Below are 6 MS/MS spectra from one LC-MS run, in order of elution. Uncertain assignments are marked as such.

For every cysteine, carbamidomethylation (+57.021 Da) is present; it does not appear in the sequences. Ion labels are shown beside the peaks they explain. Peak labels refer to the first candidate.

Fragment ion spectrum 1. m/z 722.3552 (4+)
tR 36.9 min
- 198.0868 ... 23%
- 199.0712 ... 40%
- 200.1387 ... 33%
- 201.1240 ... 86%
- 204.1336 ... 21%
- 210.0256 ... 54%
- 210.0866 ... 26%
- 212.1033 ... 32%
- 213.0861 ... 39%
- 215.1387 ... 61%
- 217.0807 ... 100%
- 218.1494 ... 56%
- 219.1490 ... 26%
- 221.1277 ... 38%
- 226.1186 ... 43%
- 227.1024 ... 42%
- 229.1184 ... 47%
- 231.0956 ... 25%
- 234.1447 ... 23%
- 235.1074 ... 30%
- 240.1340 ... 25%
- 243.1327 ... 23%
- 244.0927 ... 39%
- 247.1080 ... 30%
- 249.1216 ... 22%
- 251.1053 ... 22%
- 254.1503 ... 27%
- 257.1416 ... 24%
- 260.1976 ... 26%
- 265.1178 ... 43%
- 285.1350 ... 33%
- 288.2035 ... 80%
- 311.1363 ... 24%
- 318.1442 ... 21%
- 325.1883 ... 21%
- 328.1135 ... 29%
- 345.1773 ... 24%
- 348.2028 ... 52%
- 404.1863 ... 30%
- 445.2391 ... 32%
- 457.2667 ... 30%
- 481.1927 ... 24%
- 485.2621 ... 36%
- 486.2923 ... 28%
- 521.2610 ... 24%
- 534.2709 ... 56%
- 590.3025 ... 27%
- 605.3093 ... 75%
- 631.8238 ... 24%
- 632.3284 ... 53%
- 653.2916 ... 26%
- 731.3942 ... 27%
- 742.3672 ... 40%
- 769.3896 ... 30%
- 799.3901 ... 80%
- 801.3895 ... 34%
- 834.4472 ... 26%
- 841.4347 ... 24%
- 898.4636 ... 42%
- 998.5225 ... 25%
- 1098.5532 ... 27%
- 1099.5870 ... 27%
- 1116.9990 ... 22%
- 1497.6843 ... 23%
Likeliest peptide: unassigned
Observed mass: 2885.392 Da

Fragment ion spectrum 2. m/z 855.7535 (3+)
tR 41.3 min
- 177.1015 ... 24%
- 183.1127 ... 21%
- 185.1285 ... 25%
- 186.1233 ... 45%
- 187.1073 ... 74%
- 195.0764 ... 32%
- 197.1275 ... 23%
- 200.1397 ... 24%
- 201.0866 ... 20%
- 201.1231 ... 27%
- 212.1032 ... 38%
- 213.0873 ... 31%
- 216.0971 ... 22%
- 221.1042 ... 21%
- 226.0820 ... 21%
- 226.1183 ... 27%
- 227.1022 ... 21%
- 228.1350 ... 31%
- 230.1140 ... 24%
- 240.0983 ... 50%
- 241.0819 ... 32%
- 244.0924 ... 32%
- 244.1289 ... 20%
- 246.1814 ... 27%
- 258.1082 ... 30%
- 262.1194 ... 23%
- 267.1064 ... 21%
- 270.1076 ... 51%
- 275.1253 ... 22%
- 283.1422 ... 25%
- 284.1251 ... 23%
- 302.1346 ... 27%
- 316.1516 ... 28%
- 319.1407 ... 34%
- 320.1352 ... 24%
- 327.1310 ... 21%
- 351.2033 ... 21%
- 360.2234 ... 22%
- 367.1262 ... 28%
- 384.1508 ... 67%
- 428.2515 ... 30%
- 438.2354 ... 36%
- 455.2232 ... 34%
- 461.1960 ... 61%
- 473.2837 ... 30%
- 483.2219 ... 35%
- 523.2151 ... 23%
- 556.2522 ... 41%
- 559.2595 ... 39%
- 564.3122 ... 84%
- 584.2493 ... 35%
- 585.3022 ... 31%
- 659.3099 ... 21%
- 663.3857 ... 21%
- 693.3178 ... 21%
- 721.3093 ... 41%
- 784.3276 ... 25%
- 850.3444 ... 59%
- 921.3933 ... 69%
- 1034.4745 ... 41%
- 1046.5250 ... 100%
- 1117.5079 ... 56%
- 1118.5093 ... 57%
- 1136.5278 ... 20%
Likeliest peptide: not identified
Observed mass: 2564.239 Da

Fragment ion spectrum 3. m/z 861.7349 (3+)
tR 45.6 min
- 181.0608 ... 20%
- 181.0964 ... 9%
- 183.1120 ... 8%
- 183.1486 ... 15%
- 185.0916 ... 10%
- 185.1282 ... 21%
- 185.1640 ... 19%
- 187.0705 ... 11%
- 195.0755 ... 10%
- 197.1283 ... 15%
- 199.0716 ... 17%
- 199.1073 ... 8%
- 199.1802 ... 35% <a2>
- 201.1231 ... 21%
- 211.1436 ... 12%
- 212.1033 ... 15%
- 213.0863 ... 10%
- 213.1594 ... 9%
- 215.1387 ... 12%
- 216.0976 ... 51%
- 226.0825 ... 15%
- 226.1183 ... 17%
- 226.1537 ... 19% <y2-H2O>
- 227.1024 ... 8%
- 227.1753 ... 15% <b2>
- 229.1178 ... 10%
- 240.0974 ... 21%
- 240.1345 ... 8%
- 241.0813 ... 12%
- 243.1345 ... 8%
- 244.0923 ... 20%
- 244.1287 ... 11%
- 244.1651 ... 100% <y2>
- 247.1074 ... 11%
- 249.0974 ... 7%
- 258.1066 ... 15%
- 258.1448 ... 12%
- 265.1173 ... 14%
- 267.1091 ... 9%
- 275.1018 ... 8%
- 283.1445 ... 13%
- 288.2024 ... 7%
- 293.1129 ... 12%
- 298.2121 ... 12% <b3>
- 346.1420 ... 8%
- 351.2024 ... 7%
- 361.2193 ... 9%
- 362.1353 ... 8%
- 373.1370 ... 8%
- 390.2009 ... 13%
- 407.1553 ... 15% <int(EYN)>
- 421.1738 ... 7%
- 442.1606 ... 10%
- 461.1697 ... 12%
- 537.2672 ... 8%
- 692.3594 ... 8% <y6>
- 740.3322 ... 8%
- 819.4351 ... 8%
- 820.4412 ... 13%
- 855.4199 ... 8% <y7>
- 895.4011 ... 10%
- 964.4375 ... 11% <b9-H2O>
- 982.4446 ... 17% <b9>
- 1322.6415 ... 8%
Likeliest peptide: IIASEHEDSPLEYNEYAVYDPK isolated at M+1, moderate
Observed mass: 2582.183 Da (M+1 peak)

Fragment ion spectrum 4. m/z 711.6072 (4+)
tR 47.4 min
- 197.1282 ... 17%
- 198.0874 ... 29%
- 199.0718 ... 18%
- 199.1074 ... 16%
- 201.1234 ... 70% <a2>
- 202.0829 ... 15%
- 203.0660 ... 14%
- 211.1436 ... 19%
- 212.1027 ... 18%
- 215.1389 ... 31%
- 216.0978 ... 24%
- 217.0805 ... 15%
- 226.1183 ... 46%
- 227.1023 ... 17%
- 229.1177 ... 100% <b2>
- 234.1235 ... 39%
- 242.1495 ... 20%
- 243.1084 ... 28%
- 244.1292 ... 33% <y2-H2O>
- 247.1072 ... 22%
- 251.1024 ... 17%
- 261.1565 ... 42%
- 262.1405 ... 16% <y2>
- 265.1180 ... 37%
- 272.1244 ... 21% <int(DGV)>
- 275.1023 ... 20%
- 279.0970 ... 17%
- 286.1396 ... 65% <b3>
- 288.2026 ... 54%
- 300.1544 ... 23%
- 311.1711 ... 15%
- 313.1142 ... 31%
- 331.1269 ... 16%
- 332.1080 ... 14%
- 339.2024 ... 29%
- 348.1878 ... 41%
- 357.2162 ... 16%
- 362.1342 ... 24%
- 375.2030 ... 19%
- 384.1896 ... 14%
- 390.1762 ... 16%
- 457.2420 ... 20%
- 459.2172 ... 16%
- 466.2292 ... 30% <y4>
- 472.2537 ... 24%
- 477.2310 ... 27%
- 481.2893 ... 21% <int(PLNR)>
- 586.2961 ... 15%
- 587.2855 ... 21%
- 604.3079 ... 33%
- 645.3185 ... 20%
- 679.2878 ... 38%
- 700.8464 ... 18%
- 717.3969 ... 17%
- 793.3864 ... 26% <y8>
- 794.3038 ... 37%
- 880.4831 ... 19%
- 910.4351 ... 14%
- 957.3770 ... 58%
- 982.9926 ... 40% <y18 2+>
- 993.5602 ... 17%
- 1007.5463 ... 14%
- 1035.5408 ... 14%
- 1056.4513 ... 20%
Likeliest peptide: LDGVEYSLPLNRPPCSLHGGNVGFDK isolated at M+2, weak
Observed mass: 2842.400 Da (M+2 peak)

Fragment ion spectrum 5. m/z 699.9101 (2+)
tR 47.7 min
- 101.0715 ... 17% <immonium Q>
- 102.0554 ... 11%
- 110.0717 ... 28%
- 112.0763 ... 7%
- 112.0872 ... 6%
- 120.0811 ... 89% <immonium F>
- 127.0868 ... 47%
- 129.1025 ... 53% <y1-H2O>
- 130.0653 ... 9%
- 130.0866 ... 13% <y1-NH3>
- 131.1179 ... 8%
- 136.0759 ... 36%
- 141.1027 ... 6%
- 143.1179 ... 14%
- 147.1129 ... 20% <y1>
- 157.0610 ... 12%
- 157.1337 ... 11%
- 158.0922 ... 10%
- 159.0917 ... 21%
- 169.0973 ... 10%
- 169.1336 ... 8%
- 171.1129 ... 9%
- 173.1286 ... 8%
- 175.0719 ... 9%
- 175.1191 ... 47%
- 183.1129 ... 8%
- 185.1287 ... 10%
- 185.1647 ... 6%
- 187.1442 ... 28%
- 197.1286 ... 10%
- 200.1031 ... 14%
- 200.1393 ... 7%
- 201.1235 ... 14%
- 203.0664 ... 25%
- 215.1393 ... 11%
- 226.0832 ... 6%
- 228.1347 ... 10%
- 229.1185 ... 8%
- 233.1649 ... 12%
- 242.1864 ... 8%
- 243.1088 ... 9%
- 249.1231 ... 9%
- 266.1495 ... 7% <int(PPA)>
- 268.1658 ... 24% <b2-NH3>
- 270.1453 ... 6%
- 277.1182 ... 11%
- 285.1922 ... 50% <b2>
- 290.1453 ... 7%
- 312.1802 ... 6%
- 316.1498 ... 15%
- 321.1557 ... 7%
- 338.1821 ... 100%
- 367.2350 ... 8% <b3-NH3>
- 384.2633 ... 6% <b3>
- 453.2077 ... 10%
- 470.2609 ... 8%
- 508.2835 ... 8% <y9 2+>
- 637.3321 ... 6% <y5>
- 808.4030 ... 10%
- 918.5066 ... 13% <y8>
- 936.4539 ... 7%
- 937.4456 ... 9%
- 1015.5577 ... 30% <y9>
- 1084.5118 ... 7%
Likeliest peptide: LK[Carbamyl]VPPALNQFTK, very weak
Observed mass: 1397.806 Da

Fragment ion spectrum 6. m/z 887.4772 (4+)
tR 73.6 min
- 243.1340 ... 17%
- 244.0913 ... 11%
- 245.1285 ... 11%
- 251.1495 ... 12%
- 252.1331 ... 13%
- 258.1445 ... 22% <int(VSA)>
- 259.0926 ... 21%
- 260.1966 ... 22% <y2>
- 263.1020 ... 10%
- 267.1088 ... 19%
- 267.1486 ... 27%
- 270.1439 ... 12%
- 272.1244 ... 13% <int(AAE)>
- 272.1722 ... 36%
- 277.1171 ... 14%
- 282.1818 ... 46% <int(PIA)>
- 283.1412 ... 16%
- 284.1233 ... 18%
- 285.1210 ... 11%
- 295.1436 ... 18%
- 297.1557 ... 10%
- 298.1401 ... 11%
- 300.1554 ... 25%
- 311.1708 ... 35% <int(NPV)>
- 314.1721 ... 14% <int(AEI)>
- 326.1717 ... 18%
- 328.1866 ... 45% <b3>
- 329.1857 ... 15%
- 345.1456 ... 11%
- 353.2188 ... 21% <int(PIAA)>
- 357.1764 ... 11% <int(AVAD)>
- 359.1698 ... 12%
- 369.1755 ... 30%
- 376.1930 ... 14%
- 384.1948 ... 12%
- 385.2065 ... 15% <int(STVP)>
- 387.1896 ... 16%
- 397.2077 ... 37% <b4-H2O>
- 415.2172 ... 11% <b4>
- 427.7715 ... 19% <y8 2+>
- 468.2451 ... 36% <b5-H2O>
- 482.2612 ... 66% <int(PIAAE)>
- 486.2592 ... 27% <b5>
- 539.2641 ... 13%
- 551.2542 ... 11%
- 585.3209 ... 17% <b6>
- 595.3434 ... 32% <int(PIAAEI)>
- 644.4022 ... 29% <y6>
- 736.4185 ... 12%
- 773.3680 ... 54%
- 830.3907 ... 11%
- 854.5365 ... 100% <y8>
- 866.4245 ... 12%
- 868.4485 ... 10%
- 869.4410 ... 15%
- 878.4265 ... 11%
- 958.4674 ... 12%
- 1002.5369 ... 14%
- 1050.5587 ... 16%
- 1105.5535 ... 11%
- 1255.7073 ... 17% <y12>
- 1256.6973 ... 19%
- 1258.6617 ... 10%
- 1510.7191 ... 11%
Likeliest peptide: DLVSAVADNCPGAFIHIISNPVNSTVPIAAEILK isolated at M+1, weak
Observed mass: 3545.880 Da (M+1 peak)

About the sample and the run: Proteins were subjected to digestion with trypsin. The data were collected using HCD fragmentation.